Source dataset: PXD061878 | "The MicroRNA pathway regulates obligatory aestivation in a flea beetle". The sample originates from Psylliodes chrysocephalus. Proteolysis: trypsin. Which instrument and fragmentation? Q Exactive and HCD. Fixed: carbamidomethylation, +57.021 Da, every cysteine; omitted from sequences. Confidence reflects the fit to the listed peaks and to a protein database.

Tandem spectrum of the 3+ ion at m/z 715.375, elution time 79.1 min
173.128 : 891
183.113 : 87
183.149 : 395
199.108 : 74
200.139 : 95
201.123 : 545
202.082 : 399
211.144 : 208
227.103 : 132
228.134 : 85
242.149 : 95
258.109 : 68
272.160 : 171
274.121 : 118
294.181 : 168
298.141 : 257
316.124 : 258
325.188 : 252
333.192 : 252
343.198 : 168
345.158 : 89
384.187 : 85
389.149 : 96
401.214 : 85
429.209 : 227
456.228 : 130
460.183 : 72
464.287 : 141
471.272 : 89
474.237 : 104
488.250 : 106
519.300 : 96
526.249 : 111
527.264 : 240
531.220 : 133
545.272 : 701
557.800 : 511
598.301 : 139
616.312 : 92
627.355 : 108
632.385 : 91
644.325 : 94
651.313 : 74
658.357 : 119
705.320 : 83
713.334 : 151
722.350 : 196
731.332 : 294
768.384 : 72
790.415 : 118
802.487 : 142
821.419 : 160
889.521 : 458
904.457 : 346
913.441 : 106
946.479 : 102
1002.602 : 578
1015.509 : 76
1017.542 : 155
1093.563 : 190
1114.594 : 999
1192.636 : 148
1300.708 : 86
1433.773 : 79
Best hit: TVAAMAADISVPLNYYAVFK (confidence 99%)
Molecular formula: C100H154N22O28S
Matched intensity: 61%
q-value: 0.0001
Protein match: 2-hydroxyacyl-CoA lyase (PSYICH_LOCUS10580, A0A9P0D4C9)
Species: Psylliodes chrysocephalus
Order taken from the database: T1-V2, D8-V11, A17-V18, F19-K20
Fragment matches:
173.128 : 891 (a(2))
183.113 : 87 (b(2)-18)
183.149 : 395 (int. PL-28)
199.108 : 74 (?)
200.139 : 95 (int. LN-28)
201.123 : 545 (b(2))
202.082 : 399 (?)
211.144 : 208 (int. PL)
227.103 : 132 (?)
228.134 : 85 (int. LN)
242.149 : 95 (int. VAA)
258.109 : 68 (int. AAD)
272.160 : 171 (b(3))
274.121 : 118 (int. AAM)
294.181 : 168 (y(2))
298.141 : 257 (?)
316.124 : 258 (?)
325.188 : 252 (b(4)-18)
333.192 : 252 (?)
343.198 : 168 (b(4))
345.158 : 89 (int. AAMA)
384.187 : 85 (?)
389.149 : 96 (int. MAAD)
401.214 : 85 (?)
429.209 : 227 (?)
456.228 : 130 (b(5)-18)
460.183 : 72 (?)
464.287 : 141 (y(4))
471.272 : 89 (?)
474.237 : 104 (b(5))
488.250 : 106 (int. PLNY)
519.300 : 96 (?)
526.249 : 111 (?)
527.264 : 240 (b(6)-18)
531.220 : 133 (?)
545.272 : 701 (b(6))
557.800 : 511 (y(9)^2)
598.301 : 139 (b(7)-18)
616.312 : 92 (b(7))
627.355 : 108 (y(5))
632.385 : 91 (?)
644.325 : 94 (?)
651.313 : 74 (int. PLNYY)
658.357 : 119 (?)
705.320 : 83 (?)
713.334 : 151 (b(8)-18)
722.350 : 196 (int. PLNYYA)
731.332 : 294 (?)
768.384 : 72 (?)
790.415 : 118 (y(6))
802.487 : 142 (?)
821.419 : 160 (?)
889.521 : 458 (?)
904.457 : 346 (y(7))
913.441 : 106 (b(10)-18)
946.479 : 102 (?)
1002.602 : 578 (?)
1015.509 : 76 (?)
1017.542 : 155 (y(8))
1093.563 : 190 (?)
1114.594 : 999 (y(9))
1192.636 : 148 (?)
1300.708 : 86 (?)
1433.773 : 79 (?)